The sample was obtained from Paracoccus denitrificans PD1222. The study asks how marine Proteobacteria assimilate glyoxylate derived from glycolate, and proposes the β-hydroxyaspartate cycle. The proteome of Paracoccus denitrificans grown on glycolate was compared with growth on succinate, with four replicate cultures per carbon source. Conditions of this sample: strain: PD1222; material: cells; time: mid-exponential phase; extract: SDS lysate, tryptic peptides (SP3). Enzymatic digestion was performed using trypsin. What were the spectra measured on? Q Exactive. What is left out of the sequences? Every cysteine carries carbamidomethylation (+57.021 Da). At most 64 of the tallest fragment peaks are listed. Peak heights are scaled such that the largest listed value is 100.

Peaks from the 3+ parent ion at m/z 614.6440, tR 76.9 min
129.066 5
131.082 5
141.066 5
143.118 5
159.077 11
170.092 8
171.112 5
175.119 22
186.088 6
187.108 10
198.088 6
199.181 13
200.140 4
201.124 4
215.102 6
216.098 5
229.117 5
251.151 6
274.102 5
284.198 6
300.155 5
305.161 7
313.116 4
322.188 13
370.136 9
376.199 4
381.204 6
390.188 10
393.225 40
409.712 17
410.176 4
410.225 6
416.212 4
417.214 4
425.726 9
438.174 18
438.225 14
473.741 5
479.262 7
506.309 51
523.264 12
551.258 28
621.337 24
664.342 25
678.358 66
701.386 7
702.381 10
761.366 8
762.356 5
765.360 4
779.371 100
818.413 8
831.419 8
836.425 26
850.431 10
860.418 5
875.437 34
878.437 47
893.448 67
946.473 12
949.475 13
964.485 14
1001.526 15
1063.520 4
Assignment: DGQHLLDVAGGTGDIAFR (0.99)
Modified residues: none
Calculated mass: 1840.9068 Da
Error: +1.8 ppm
Matched intensity: 86%
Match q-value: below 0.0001
Species: Paracoccus denitrificans
Measured neutral mass: 1840.910 Da
Residues whose order the peaks leave open: D1-H4
Fragment assignments: 129.066 int AG; 131.082 int GT-CO; 141.066 int GT-H2O; 143.118 int VA-CO; 159.077 int GT; 171.112 int VA; 175.119 y1; 186.088 int GQ; 187.108 int DV-CO; 198.088 int GGT-H2O; 201.124 int LD-CO; 215.102 int DV; 216.098 int GGT; 229.117 int LD; 251.151 int HL; 274.102 int TGD; 300.155 int DIA; 305.161 y2-NH3; 322.188 y2; 376.199 y3-NH3; 381.204 y7-H2O^2; 390.188 b7^2; 393.225 y3; 409.712 y8-H2O^2; 410.176 a4; 438.174 b4; 438.225 y9-H2O^2; 473.741 y10-H2O^2; 479.262 int HLLD; 506.309 y4; 523.264 a5; 551.258 b5; 621.337 y5; 664.342 b6; 678.358 y6; 761.366 b7-H2O; 779.371 b7; 818.413 y8-H2O; 836.425 y8; 875.437 y9-H2O; 878.437 b8; 893.448 y9; 946.473 y10-H2O; 949.475 b9; 964.485 y10; 1063.520 b11